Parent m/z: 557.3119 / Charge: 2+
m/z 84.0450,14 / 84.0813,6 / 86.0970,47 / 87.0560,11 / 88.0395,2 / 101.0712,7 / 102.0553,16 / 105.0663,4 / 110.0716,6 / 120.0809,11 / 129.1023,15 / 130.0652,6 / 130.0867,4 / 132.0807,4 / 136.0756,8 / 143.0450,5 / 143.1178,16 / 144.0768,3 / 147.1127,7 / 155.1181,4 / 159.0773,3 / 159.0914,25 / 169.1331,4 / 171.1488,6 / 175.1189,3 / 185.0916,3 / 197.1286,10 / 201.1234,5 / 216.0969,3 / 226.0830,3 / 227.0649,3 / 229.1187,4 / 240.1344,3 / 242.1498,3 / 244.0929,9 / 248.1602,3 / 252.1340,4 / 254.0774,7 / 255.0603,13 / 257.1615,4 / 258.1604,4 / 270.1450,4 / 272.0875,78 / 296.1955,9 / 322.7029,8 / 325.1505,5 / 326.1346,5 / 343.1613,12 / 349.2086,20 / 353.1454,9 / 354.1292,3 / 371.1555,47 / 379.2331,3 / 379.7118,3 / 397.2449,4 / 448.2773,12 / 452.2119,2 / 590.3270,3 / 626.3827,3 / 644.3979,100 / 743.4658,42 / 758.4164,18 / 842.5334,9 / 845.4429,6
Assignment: [+27.9949]-NEVVPVVTTK
Probability: 55%
Observed mass: 1112.609 Da
Annotation:
* 84.0450 = immonium E-H2O
* 84.0813 = immonium K-NH3
* 87.0560 = immonium N
* 102.0553 = immonium E
* 129.1023 = y_1-H2O+
* 130.0867 = y_1-NH3+
* 143.0450 = b_1+
* 147.1127 = y_1+
* 169.1331 = VP-CO internal
* 197.1286 = VP internal
* 201.1234 = VT internal
* 229.1187 = EV internal
* 244.0929 = a_2+
* 248.1602 = y_2+
* 254.0774 = b_2-H2O+
* 255.0603 = b_2-NH3+
* 272.0875 = b_2+
* 296.1955 = VVP internal
* 322.7029 = y_6++
* 343.1613 = a_3+
* 349.2086 = y_3+
* 353.1454 = b_3-H2O+
* 354.1292 = b_3-NH3+
* 371.1555 = b_3+
* 397.2449 = PVVT internal
* 448.2773 = y_4+
* 452.2119 = b_4-H2O+
* 626.3827 = y_6-H2O+
* 644.3979 = y_6+
* 743.4658 = y_7+
* 842.5334 = y_8+

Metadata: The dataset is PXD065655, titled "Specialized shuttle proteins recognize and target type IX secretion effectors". The sample originates from Flavobacterium johnsoniae. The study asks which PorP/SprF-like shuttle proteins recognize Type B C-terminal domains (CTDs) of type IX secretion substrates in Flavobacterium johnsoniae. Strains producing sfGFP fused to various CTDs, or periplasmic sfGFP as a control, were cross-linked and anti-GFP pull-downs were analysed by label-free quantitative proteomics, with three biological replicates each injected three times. Recorded for this sample: strain: CJ1827 (streptomycin-resistant derivative of ATCC 17061); material: cell lysate; medium: Casitone Yeast Extract (CYE); extract: anti-GFP co-immunoprecipitation after DSSO cross-linking. The digesting enzyme was trypsin. Data were collected on Q Exactive Plus. The peak lists were processed by MaxQuant, which moves fragments of known charge to their 1+ m/z.